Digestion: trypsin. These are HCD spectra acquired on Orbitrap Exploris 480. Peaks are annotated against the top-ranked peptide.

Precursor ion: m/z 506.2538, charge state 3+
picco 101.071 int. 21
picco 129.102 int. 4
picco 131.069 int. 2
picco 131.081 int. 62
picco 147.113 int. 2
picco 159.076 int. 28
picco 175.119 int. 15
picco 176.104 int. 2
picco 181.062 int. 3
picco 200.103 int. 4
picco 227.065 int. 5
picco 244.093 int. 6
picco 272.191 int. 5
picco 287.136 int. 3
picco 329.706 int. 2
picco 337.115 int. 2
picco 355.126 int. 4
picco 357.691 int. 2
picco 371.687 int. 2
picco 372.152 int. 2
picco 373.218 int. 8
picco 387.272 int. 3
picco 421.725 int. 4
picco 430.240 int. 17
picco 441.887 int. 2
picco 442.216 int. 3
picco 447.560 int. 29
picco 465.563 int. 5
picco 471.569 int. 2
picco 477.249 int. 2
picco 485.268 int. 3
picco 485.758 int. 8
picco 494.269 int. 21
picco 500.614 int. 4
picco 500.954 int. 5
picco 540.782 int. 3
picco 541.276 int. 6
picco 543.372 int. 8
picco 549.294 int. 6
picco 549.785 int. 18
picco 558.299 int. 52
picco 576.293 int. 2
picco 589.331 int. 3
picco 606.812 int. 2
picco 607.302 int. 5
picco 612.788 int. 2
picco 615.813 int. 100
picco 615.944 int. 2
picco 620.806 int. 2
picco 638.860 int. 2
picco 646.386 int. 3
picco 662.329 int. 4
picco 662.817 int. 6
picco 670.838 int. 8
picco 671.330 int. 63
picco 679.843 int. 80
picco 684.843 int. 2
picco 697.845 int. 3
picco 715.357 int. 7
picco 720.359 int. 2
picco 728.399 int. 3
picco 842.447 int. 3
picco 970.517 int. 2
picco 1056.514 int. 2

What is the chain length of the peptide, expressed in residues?
13 amino acid residues.

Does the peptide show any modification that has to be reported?
Modifications to report: none.

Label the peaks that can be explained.
175.119 [y1]; 387.272 [y3]; 543.372 [y4]; 272.191 [y4^2]; 329.706 [y5^2]; 373.218 [y6^2]; 430.240 [y7^2]; 494.269 [y8^2]; 558.299 [y9^2]; 615.813 [y10^2]; 679.843 [y11^2]; 715.357 [y12^2]; 159.076 [b2]; 287.136 [b3]; 728.399 [y6-NH3]; 842.447 [y7-NH3]; 421.725 [y7-NH3^2]; 485.268 [y8-H2O^2]; 485.758 [y8-NH3^2]; 549.294 [y9-H2O^2]; 549.785 [y9-NH3^2]; 606.812 [y10-H2O^2]; 607.302 [y10-NH3^2]; 670.838 [y11-H2O^2]; 671.330 [y11-NH3^2]; 662.817 [b12-H2O^2]; 131.081 [a2]; 200.103 [int(AQ)]; 244.093 [int(QD)]; 372.152 [int(QDQ)]; 101.071 [imm. Q]

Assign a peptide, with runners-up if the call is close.
SAQDQQNSDRIVR - 0.99